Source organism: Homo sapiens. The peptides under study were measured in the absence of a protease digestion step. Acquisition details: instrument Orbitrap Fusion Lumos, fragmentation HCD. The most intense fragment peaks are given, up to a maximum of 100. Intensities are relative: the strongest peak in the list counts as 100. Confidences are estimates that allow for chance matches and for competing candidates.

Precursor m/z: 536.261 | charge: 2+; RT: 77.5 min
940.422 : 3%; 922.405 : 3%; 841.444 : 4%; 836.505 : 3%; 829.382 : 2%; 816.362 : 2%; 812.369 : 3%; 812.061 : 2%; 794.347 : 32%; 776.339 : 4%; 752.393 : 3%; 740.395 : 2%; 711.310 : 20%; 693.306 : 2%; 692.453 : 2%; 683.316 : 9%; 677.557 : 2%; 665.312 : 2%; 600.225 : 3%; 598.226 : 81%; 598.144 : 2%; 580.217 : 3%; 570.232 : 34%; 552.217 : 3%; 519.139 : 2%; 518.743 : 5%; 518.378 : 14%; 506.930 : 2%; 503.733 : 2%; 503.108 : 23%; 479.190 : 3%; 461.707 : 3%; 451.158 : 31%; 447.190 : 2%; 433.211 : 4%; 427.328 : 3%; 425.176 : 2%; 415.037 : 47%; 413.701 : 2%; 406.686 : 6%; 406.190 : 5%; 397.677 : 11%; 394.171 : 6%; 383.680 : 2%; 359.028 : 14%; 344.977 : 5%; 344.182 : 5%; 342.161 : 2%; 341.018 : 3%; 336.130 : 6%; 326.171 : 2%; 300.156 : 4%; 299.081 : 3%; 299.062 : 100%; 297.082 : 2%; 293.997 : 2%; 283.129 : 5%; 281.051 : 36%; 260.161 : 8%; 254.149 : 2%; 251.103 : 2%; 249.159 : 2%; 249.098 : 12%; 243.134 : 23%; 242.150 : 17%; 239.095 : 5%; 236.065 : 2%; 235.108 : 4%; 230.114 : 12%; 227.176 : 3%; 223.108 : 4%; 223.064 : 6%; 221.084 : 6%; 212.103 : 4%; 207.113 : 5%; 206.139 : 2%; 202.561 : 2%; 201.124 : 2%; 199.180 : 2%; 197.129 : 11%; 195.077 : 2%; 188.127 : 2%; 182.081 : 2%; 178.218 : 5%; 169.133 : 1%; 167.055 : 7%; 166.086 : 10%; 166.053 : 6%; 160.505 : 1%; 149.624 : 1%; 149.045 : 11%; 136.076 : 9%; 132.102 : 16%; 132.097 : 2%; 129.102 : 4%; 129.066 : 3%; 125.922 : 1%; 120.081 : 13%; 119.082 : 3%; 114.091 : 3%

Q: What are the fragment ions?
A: 114.091 y1-H2O+ | 120.081 imm F | 132.102 y1+ | 242.150 y2-H2O+ | 243.134 y2-NH3+ | 249.098 b2+ | 260.161 y2+ | 336.130 b3+ | 344.182 y3-NH3+ | 397.677 b7-H2O++ | 406.686 b7++ | 451.158 b4+ | 461.707 b8-H2O++ | 570.232 a5+ | 580.217 b5-H2O+ | 598.226 b5+ | 683.316 a6+ | 693.306 b6-H2O+ | 711.310 b6+ | 794.347 b7-H2O+ | 922.405 b8-H2O+ | 940.422 b8+

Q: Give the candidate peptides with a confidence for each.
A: [-17.0265]-QHSDFLTQI
ID confidence: 0.99

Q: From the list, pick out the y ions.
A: y1 and y2.